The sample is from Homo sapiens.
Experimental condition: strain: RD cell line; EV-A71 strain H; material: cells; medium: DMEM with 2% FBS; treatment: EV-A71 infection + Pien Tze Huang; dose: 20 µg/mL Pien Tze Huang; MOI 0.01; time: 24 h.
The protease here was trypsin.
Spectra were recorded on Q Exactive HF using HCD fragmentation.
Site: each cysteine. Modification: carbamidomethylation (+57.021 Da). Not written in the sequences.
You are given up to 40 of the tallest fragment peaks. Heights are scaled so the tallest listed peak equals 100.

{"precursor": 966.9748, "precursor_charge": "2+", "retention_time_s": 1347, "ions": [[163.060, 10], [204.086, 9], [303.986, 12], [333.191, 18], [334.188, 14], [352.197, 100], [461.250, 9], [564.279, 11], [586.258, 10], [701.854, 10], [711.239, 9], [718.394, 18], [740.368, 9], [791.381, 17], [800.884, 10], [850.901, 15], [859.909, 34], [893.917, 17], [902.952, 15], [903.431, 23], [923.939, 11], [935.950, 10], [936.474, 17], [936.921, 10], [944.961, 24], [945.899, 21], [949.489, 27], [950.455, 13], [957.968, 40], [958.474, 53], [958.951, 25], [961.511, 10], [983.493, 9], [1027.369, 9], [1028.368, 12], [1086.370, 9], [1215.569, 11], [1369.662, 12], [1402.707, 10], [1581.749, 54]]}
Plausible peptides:
#1 TLHPDLGTDKDKEQWK with a sodium ion in place of a proton (+21.982 Da) (unlocalised): 90%
Precursor neutral mass: 1931.935 Da
Peaks accounted for: 333.191 -> y_2, 334.188 -> b_3-H2O, 352.197 -> b_3, 461.250 -> y_3, 564.279 -> b_5, 718.394 -> y_5, 791.381 -> y_13++, 800.884 -> b_14++, 850.901 -> y_14-H2O++, 859.909 -> y_14++, 893.917 -> b_15++, 957.968 -> parent-H2O++, 958.474 -> parent-H2O++ 13C, 961.511 -> y_7, 1215.569 -> b_11, 1369.662 -> y_11, 1581.749 -> y_13